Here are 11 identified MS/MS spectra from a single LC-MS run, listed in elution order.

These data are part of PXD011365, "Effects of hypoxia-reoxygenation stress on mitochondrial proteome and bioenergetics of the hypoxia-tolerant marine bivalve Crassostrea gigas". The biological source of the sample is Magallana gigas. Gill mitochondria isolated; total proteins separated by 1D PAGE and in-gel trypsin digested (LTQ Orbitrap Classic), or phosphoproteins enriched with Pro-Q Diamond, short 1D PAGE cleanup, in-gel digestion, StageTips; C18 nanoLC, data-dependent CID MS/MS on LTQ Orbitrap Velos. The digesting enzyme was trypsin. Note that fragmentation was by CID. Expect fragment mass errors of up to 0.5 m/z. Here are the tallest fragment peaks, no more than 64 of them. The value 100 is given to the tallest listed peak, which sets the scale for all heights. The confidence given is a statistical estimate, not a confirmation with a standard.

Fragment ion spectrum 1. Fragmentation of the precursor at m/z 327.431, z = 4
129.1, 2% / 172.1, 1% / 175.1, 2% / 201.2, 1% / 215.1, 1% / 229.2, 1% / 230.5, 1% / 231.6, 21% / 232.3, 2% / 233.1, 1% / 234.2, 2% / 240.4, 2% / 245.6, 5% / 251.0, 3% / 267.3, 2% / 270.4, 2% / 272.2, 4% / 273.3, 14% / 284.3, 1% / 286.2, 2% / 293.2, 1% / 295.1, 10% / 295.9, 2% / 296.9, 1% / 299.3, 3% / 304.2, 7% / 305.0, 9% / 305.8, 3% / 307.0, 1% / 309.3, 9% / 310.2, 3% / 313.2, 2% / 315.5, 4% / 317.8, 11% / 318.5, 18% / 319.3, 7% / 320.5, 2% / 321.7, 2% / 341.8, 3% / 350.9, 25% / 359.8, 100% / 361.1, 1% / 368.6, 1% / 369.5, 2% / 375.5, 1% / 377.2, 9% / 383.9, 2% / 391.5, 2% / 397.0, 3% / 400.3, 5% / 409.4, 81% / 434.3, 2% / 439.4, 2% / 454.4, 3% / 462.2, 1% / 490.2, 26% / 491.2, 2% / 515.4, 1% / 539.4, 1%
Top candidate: FNDLVEEGKKK
Match probability: 0.98
Matched intensity: 61%
Backbone bonds with an ion: 2 of 10
Annotation:
273.3: y7(3+)
295.1: b5(2+) or y5(2+)
350.9: b6-H2O(2+) or y6-H2O(2+)
359.8: y6(2+) or b6(2+)
377.2: b3
409.4: y7(2+)
490.2: b4
491.2: b4 13C

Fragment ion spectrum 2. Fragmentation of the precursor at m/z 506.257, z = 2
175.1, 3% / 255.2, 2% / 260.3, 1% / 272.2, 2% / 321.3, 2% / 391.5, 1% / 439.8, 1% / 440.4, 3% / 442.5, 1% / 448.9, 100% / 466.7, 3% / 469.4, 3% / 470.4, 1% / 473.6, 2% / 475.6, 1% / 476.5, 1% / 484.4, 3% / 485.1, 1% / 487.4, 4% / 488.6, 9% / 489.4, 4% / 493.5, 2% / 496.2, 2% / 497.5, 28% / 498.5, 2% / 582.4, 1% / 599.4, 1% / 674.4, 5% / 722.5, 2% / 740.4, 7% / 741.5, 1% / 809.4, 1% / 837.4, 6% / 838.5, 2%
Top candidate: DRGTLMYR
Match probability: 0.99
Matched intensity: 74%
Backbone bonds with an ion: 5 of 7
Annotation:
175.1: y1
448.9: y7(2+)
469.4: y3
470.4: y3 13C
497.5: precursor-H2O(2+)
674.4: b6
740.4: y6
741.5: y6 13C
837.4: b7
838.5: b7 13C

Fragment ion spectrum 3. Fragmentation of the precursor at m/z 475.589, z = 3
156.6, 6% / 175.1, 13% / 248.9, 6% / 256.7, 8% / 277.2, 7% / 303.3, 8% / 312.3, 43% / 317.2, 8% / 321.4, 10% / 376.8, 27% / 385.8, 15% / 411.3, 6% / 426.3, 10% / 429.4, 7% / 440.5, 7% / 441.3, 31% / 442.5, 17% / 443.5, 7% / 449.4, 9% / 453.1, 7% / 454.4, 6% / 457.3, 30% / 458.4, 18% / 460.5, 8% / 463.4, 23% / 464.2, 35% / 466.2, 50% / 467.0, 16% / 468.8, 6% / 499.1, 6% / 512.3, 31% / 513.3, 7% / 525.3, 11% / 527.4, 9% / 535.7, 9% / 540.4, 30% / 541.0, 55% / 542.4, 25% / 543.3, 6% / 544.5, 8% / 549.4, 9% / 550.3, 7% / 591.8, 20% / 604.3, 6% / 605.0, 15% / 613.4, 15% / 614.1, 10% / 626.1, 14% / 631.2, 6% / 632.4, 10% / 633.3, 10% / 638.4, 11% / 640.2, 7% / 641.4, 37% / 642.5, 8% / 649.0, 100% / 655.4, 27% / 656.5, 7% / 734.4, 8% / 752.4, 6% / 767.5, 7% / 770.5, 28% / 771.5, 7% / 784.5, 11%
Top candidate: KAQTLIEEAEHR
Match probability: 0.99
Matched intensity: 53%
Backbone bonds with an ion: 11 of 11
Annotation:
175.1: y1
256.7: y4(2+)
312.3: y2
321.4: y5(2+)
385.8: y6(2+)
411.3: b4-H2O
429.4: b4
441.3: y3
457.3: b8(2+)
499.1: y8(2+)
512.3: y4
513.3: y4 13C
540.4: y9-H2O(2+)
542.4: b5
543.3: b5 13C
549.4: y9(2+)
613.4: y10(2+)
626.1: b11(2+)
641.4: y5
642.5: y5 13C
649.0: y11(2+)
655.4: b6
656.5: b6 13C
752.4: y6-H2O
767.5: b7-NH3
770.5: y6
771.5: y6 13C
784.5: b7

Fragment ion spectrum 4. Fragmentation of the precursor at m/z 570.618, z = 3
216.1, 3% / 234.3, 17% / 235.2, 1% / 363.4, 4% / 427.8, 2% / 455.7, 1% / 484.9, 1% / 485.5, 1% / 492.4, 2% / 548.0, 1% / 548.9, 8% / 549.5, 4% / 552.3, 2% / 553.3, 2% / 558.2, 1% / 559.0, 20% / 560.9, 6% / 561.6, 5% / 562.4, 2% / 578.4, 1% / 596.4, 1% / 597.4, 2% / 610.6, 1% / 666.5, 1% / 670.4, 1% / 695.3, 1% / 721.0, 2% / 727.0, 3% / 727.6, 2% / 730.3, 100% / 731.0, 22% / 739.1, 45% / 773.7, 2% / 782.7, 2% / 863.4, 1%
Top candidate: QEIKDIEEGRYDSK
Match probability: 0.99
Matched intensity: 67%
Backbone bonds with an ion: 5 of 13
Annotation:
216.1: y2-H2O
234.3: y2
363.4: y6(2+)
427.8: y7(2+)
548.9: y9(2+)
727.0: y12(2+)
730.3: b12-H2O(2+)
739.1: b12(2+)

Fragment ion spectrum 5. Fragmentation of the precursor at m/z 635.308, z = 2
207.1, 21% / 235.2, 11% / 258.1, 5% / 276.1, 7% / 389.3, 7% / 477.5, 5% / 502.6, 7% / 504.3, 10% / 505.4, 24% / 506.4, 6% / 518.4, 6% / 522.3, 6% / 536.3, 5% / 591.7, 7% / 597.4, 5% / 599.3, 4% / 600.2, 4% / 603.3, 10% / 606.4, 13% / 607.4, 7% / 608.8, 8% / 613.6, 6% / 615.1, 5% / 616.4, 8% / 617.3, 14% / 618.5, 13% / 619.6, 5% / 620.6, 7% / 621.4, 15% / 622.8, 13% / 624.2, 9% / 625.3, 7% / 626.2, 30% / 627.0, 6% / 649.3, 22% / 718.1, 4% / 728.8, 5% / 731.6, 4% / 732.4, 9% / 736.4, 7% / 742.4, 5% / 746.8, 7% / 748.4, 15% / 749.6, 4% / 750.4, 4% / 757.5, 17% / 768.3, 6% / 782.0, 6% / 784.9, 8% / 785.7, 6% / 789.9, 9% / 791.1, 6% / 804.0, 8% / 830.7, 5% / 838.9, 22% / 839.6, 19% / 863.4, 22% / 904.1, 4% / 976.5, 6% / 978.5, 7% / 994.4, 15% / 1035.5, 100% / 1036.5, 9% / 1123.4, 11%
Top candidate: SFGDDVM[Oxidation]LLEK
Match probability: 0.99
Matched intensity: 48%
Backbone bonds with an ion: 10 of 10
Annotation:
207.1: a2
235.2: b2
258.1: y2-H2O
276.1: y2
389.3: y3
518.4: y9(2+)
522.3: b5
591.7: y10(2+)
603.3: b6-H2O
626.2: precursor-H2O(2+)
649.3: y5
748.4: y6
750.4: b7-H2O
768.3: b7
863.4: y7
976.5: b9-H2O
978.5: y8
994.4: b9
1035.5: y9
1036.5: y9 13C
1123.4: b10

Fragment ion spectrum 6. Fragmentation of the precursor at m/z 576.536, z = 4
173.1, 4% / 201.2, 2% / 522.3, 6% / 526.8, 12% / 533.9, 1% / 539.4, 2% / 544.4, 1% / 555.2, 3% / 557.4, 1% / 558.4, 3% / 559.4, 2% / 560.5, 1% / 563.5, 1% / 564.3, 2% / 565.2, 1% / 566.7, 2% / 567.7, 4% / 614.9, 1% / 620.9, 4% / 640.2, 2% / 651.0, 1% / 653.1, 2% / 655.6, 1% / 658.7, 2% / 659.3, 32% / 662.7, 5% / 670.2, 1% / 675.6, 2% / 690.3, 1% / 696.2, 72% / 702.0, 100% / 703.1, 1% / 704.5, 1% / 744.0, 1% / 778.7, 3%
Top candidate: SLQDEDEDAFKKQFSQFIK
Match probability: 0.90
Matched intensity: 52%
Backbone bonds with an ion: 3 of 18
Annotation:
173.1: a2
201.2: b2
555.2: b5-H2O
620.9: y15(3+)
659.3: y16(3+)
702.0: y17(3+)

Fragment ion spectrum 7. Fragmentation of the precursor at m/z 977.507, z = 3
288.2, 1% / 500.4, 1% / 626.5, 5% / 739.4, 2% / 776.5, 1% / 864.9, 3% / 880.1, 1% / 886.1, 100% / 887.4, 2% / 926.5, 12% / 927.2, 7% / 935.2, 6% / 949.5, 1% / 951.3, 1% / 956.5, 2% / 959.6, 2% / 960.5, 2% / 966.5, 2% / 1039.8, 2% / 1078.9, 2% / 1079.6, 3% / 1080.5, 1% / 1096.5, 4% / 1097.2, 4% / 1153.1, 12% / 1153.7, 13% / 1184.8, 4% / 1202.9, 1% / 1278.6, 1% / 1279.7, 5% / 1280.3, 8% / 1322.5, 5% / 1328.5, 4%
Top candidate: AGFPPGVINILPGPGSSIGQAM[Oxidation]SEHPDIR
Match probability: 0.90
Matched intensity: 73%
Backbone bonds with an ion: 8 of 28
Protein match: 10-formyltetrahydrofolate dehydrogenase (A0A8W8LWV5)
Residues: 614-642
Taxon: Magallana gigas
Annotation:
626.5: b7
739.4: b8
886.1: y26(3+)
926.5: y18(2+)
935.2: y27(3+)
966.5: b10
1079.6: b11
1080.5: b11 13C
1096.5: y21(2+)
1153.1: y22(2+)
1279.7: y25(2+)
1322.5: b27(2+)
1328.5: y26(2+)

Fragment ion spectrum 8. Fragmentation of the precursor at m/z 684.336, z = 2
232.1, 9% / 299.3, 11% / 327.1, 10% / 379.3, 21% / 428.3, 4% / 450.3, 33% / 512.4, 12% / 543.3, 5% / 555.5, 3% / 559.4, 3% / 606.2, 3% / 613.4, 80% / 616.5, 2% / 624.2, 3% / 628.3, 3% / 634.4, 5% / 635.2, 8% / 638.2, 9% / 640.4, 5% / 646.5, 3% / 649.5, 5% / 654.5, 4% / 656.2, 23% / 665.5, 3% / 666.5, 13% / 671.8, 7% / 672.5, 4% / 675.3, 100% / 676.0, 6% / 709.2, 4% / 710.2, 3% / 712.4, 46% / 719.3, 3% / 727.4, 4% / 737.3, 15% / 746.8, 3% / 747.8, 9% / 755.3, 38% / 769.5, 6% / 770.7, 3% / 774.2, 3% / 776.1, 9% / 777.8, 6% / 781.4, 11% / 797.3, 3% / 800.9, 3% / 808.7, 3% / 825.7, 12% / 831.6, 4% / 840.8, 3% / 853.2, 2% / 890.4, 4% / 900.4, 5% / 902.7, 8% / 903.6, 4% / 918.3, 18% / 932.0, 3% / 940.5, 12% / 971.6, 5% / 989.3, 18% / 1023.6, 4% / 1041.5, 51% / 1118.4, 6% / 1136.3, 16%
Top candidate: YYTDLVYAFGR
Match probability: 0.99
Matched intensity: 77%
Backbone bonds with an ion: 8 of 10
Annotation:
232.1: y2
299.3: a2
327.1: b2
379.3: y3
428.3: b3
450.3: y4
512.4: y9-H2O(2+)
543.3: b4
613.4: y5
628.3: a5
638.2: b5-H2O
656.2: b5
675.3: precursor-H2O(2+)
712.4: y6
727.4: a6
737.3: b6-H2O
755.3: b6
825.7: y7
900.4: b7-H2O
918.3: b7
940.5: y8
971.6: b8-H2O
989.3: b8
1023.6: y9-H2O
1041.5: y9
1118.4: b9-H2O
1136.3: b9

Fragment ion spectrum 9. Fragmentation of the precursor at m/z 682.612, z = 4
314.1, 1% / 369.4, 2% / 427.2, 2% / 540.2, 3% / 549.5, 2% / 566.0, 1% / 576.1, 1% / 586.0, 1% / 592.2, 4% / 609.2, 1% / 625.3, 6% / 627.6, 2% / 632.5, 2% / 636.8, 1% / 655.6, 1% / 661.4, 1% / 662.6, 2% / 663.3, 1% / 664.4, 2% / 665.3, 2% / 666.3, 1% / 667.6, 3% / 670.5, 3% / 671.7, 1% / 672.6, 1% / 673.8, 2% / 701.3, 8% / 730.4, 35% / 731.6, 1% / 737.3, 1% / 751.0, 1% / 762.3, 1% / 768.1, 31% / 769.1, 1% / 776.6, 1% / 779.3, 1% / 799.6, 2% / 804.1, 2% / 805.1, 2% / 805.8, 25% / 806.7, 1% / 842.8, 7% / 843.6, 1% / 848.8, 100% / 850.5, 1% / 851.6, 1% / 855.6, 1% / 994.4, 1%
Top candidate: AIEILSDIVQNSKLDEQEIERER
Match probability: 0.90
Matched intensity: 76%
Backbone bonds with an ion: 7 of 22
Annotation:
540.2: b5
592.2: y14(3+)
625.3: y15(3+)
701.3: y17(3+)
730.4: y18(3+)
768.1: y19(3+)
805.8: y20(3+)
848.8: y21(3+)

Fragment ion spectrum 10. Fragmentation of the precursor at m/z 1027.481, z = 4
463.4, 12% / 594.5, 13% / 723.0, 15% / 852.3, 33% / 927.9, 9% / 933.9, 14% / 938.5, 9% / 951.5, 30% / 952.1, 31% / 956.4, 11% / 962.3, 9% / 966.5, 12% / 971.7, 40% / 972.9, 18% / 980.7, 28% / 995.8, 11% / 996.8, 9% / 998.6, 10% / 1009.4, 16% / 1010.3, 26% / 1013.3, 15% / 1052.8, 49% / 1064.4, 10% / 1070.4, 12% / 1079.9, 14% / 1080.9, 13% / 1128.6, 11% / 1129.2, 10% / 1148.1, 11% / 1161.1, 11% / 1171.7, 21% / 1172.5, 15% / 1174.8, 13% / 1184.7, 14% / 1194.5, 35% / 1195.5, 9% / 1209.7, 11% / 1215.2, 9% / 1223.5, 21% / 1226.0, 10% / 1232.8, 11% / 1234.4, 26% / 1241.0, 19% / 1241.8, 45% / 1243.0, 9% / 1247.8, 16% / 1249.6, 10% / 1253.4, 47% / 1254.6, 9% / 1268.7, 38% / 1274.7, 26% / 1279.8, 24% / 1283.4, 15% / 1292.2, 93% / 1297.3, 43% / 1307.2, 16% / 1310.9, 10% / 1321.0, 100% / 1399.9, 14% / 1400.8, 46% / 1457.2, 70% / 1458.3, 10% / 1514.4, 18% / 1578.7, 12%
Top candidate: VADPWGGSYMMESLTNDIYDEALKLINEVEEMGGMAK
Match probability: 0.90
Matched intensity: 38%
Backbone bonds with an ion: 15 of 36
Protein match: methylmalonyl-CoA mutase (CGI_10009501, K1QE55)
Residues: 408-444
Taxon: Magallana gigas
Annotation:
463.4: y5
594.5: y6
852.3: y8
951.5: y9
971.7: y26(3+)
1064.4: b10
1070.4: y19(2+)
1184.7: y21(2+)
1194.5: y11
1223.5: b22(2+)
1241.8: y22(2+)
1274.7: y34(3+)
1292.2: y23(2+)
1400.8: b25(2+)
1457.2: b26(2+) or y26(2+)
1514.4: b27(2+)
1578.7: b28(2+) or y28-H2O(2+)

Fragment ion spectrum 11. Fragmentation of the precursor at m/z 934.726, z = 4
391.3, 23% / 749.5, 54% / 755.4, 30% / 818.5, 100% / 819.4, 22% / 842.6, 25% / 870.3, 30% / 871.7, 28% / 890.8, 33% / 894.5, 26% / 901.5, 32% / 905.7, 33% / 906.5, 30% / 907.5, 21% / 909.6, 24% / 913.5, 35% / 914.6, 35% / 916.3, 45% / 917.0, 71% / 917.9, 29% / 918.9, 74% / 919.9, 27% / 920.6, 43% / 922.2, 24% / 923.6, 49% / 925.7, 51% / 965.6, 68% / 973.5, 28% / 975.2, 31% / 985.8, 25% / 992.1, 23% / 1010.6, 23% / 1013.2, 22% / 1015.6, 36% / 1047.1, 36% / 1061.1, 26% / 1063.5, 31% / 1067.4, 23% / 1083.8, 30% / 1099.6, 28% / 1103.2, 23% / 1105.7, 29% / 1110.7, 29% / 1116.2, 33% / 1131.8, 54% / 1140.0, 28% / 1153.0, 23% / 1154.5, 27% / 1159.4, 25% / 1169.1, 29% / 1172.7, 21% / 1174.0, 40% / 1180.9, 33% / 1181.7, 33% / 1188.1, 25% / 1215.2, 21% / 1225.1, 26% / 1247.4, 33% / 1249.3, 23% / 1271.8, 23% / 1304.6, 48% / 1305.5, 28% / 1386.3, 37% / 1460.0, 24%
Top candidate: TIDVDAIVNVIDSAEKFVYVAVMDYFPTTQFPK
Match probability: 0.90
Matched intensity: 25%
Backbone bonds with an ion: 10 of 32
Protein match: PLD phosphodiesterase domain-containing protein (A0A8W8I7W1)
Residues: 300-332
Taxon: Magallana gigas
Annotation:
391.3: y3
818.5: y7
819.4: y7 13C
842.6: b16(2+)
916.3: b17(2+)
965.6: y8 or b18(2+)
1047.1: b19(2+)
1103.2: y29(3+)
1172.7: b22-H2O(2+)
1181.7: b22(2+)
1247.4: b23(2+)
1304.6: b24(2+)
1386.3: b25(2+)
1460.0: b26(2+)